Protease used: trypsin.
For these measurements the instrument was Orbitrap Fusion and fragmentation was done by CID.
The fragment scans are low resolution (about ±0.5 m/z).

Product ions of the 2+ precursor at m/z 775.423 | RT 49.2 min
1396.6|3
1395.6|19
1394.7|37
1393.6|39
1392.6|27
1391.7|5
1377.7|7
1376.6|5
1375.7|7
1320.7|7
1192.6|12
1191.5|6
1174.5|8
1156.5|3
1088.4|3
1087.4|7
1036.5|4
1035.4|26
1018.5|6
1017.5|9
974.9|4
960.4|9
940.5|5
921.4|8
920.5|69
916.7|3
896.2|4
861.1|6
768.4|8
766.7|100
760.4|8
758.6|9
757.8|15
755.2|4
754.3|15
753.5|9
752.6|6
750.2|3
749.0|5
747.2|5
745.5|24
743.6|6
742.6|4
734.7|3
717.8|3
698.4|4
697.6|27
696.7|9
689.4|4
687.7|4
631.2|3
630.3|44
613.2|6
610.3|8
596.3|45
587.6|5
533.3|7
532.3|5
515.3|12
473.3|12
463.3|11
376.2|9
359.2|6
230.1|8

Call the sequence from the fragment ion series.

A precursor at m/z 775.423 with charge 2+ means a neutral mass of 1548.831 Da.

y ions read from the C-terminal end; the starting point is water plus a proton (19.018):
y1 376.2: +357.2 = K(+229.16)
y2 463.3: +87.1 = S
y3 610.3: +147.0 = F
y5 920.5: +310.2 = perhaps F + Y, or M(+15.99) + Y (order unknown)
y6 1035.4: +114.9 = D
y7 1191.5: +156.1 = R
Delta mass, final y ion to intact peptide (MH+): 358.3 = E with the terminal +229.16

We read the b series from the N-terminus, starting from a proton (1.007):
b2 515.3: +514.3 = perhaps E + R, or V + W, after taking off the terminal +229.16 (order unknown)
b3 630.3: +115.0 = D
b5 940.5: +310.2 = perhaps F + Y, or M(+15.99) + Y (order unknown)
b6 1087.4: +146.9 = F
b7 1174.5: +87.1 = S
Delta (MH+ - H2O - last b): 357.3 = K(+229.16)

Combined: (tmt)-ERD<gap 310.2>FSK(tmt). These steps give only the mass of each gap.

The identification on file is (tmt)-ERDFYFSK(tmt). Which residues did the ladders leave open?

310.2 = FY (calculated 310.132)
Total: 1548.834 Da calculated, 1548.831 Da from the precursor.

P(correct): 99%
Peaks accounted for: 376.2 y1, 463.3 y2, 515.3 b2, 596.3 y7++, 610.3 y3, 613.2 b3-NH3, 630.3 b3, 631.2 b3 13C, 760.4 b4-NH3, 766.7 parent-H2O++, 920.5 y5, 921.4 y5 13C, 940.5 b5, 1017.5 y6-H2O, 1035.4 y6, 1036.5 y6 13C, 1087.4 b6, 1088.4 b6 13C, 1156.5 b7-H2O, 1174.5 b7, 1191.5 y7